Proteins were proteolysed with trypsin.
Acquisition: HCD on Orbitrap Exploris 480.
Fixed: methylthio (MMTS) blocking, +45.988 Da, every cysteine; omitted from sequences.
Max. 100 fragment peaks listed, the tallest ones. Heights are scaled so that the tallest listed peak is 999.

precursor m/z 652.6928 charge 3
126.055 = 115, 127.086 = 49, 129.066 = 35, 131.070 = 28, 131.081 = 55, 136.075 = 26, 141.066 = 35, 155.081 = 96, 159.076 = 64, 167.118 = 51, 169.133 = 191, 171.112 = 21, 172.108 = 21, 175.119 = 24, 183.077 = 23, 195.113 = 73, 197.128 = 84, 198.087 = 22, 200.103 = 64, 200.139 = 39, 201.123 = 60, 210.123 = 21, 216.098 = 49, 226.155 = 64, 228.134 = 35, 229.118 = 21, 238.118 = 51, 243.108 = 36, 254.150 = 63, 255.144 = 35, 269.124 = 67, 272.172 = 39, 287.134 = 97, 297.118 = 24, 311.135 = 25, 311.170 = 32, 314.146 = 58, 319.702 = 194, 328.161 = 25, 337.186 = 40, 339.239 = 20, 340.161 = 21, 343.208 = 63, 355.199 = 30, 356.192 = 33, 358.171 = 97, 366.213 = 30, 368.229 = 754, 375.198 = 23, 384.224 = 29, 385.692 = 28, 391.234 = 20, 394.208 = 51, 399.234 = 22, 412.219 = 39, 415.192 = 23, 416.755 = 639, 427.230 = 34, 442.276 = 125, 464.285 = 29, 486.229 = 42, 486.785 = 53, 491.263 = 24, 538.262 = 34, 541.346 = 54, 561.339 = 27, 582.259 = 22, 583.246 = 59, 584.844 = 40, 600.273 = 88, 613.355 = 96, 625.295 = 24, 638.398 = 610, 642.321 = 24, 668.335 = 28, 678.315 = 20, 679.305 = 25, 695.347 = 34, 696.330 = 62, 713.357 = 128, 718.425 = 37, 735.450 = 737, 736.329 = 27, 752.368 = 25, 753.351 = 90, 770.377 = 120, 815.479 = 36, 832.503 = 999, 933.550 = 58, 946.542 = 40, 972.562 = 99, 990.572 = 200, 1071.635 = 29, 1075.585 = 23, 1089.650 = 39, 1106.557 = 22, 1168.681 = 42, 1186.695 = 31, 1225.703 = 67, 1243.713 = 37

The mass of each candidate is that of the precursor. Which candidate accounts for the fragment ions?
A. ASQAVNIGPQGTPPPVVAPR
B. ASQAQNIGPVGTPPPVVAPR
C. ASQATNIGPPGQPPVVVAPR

(B)

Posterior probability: 99%
Peak assignments: 127.086 [internal GP-CO], 131.081 [a2+], 141.066 [b2-H2O+], 155.081 [internal GP], 159.076 [b2+], 167.118 [internal PP-CO], 169.133 [internal PV-CO], 171.112 [internal IG], 172.108 [y3++], 175.119 [y1+], 195.113 [internal PP], 197.128 [internal PV], 198.087 [internal SQ-H2O], 200.103 [internal QA], 200.139 [internal NI-CO], 216.098 [internal SQ], 228.134 [internal NI], 243.108 [internal QN], 254.150 [internal GPV], 255.144 [y2-NH3+], 269.124 [b3-H2O+], 272.172 [y2+], 287.134 [b3+], 311.170 [internal GPVG], 314.146 [internal AQN], 319.702 [y6++], 328.161 [internal QAQ], 340.161 [b4-H2O+], 343.208 [y3+], 355.199 [internal PVGT], 356.192 [internal QNI], 358.171 [b4+], 368.229 [y7++], 391.234 [internal PPPV], 415.192 [internal SQAQ], 416.755 [y8++], 427.230 [internal AQNI], 442.276 [y4+], 464.285 [internal PPVVA], 486.229 [b5+], 486.785 [y10-H2O++], 541.346 [y5+], 561.339 [internal PPPVVA], 582.259 [b6-H2O+], 583.246 [b6-NH3+], 584.844 [y12-H2O++], 600.273 [b6+], 613.355 [y13-H2O++], 638.398 [y6+], 695.347 [b7-H2O+], 696.330 [b7-NH3+], 713.357 [b7+], 718.425 [y7-NH3+], 735.450 [y7+], 752.368 [b8-H2O+], 753.351 [b8-NH3+], 770.377 [b8+], 815.479 [y8-NH3+], 832.503 [y8+], 933.550 [y9+], 972.562 [y10-H2O+], 990.572 [y10+], 1071.635 [y11-H2O+], 1089.650 [y11+], 1106.557 [b12-H2O+], 1168.681 [y12-H2O+], 1186.695 [y12+], 1225.703 [y13-H2O+], 1243.713 [y13+]